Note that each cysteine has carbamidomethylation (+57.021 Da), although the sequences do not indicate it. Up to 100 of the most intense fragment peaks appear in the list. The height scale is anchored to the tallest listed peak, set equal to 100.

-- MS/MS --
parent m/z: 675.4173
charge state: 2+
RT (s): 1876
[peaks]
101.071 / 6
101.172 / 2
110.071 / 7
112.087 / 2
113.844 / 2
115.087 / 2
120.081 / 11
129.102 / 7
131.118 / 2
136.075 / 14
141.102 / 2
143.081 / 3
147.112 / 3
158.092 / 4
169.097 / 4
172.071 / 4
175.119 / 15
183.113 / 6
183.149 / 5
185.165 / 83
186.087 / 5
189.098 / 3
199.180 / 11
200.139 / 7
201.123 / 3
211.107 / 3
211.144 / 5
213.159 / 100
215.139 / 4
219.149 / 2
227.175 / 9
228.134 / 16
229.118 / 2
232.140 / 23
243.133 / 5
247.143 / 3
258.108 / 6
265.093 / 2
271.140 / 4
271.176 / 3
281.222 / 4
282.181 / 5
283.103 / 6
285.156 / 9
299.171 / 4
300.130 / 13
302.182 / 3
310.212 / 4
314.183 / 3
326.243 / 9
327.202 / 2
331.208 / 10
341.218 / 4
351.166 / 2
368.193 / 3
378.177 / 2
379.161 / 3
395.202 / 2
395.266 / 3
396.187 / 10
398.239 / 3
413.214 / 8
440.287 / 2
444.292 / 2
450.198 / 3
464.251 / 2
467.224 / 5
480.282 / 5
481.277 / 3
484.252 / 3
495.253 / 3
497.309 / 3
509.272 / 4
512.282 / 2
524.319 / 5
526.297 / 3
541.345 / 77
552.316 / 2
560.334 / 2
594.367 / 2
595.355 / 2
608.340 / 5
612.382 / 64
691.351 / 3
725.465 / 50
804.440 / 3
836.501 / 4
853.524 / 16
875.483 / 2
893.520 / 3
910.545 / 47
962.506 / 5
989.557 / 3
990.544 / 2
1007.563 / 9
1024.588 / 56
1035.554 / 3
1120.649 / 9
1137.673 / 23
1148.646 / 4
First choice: VLLNGQLAPIVGR
Confidence in the match: 99%
Modified residues: none | Formula: C61H108N18O16 | Monoisotopic mass: 1348.8191 Da | Mass error: +0.7 ppm | Bonds covered: 11 of 12 | From protein: Alanine racemase (Cthe_2697, A3DIW7) | Protein's organism: Acetivibrio thermocellus | Measured neutral mass: 1348.820 Da | Order not shown by the fragments: V1-L2
Fragment ions: {"y(1)": 175.119, "y(2)": 232.140, "y(3)": 331.208, "y(4)": 444.292, "y(5)": 541.345, "y(6)": 612.382, "y(7)": 725.465, "y(8)": 853.524, "y(9)": 910.545, "y(10)": 1024.588, "y(11)": 1137.673, "b(2)": 213.159, "b(3)": 326.243, "b(4)": 440.287, "b(5)": 497.309, "y(1)-NH3": 158.092, "y(3)-NH3": 314.183, "y(5)-NH3": 524.319, "y(6)-NH3": 595.355, "y(8)-NH3": 836.501, "y(9)-NH3": 893.520, "y(10)-NH3": 1007.563, "y(11)-NH3": 1120.649, "b(5)-NH3": 480.282, "b(6)-NH3": 608.340, "a(2)": 185.165, "int. AP-CO": 141.102, "int. AP": 169.097, "int. NG": 172.071, "int. PI-CO": 183.149, "int. GQ": 186.087, "int. LL-CO": 199.180, "int. LN-CO": 200.139, "int. PI": 211.144, "int. LL": 227.175, "int. LN": 228.134, "int. LAP": 282.181, "int. LNG": 285.156, "int. GQL": 299.171, "int. NGQ": 300.130, "int. PIV": 310.212, "int. LLN": 341.218, "int. LAPI": 395.266, "int. LLNG": 398.239, "int. LNGQ": 413.214, "immonium Q": 101.071, "immonium R-NH3": 112.087}

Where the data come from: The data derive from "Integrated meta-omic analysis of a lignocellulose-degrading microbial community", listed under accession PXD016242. The sample: organism: SEM1b microbial consortium (Ruminiclostridium thermocellum, Coprothermobacter proteolyticus, Methanothermobacter thermautotrophicus and others); material: cells from culture; medium: spruce cellulose medium; time: 13 h. Enzyme used for proteolysis: trypsin. MS/MS on Q Exactive, fragmentation by HCD.